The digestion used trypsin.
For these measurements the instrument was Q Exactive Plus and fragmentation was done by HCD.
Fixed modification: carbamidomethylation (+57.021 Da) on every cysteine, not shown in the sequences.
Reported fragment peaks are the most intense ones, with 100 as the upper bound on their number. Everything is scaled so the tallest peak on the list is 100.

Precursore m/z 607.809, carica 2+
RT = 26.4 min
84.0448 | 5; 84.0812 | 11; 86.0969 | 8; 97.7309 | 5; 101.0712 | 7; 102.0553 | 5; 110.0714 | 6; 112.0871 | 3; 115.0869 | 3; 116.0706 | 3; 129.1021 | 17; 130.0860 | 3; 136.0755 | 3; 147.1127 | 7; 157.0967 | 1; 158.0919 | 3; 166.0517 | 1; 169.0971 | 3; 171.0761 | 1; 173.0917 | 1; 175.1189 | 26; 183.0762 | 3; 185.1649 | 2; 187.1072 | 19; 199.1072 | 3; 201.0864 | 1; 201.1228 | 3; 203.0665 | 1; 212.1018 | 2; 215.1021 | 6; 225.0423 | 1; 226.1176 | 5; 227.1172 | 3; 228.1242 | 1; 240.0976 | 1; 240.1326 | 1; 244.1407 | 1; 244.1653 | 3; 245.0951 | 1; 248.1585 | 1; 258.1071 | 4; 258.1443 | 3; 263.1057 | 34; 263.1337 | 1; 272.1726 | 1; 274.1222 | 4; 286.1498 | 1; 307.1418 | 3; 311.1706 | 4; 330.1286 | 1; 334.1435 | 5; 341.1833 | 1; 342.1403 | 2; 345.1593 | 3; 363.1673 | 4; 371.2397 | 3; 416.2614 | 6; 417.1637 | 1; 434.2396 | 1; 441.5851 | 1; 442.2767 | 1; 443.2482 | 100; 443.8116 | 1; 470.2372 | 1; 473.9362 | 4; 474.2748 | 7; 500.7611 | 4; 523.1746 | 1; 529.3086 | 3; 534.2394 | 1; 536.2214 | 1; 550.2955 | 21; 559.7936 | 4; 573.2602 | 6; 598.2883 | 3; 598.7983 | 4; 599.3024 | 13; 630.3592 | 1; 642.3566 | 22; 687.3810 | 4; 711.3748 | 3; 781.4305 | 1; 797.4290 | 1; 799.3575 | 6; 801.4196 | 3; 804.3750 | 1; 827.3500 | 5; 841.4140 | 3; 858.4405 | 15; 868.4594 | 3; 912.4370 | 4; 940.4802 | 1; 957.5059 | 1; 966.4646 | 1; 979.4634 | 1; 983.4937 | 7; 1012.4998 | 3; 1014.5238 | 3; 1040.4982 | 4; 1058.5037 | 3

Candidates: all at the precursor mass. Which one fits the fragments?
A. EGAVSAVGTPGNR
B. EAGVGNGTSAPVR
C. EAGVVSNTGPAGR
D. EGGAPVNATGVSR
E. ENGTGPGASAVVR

Best fit: B
A count of matched b and y ions gives 5 for A, 13 for B, 9 for C, 2 for D and 2 for E.

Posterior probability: 99%
Assigned peaks: imm E-H2O = 84.0448; a1 = 102.0553; imm R-NH3 = 112.0871; y1-NH3 = 158.0919; a2 = 173.0917; y1 = 175.1189; b2-H2O = 183.0762; b2 = 201.0864; b3-H2O = 240.0976; b3 = 258.1071; y3 = 371.2397; y4 = 442.2767; y5 = 529.3086; precursor-H2O 2+ = 598.7983; y6 = 630.3592; y7 = 687.3810; y8 = 801.4196; b10-NH3 = 827.3500; y9-NH3 = 841.4140; y9 = 858.4405; y10-NH3 = 940.4802; y10 = 957.5059; a12 = 1012.4998; y11 = 1014.5238; b12 = 1040.4982
Another precursor seems to contribute: DVDSRPEIQR (2+, m/z 607.81): b2 = 215.1021; b3 = 330.1286; y3 = 416.2614; b4 = 417.1637; b5 = 573.2602; y5 = 642.3566; b7 = 799.3575; b8 = 912.4370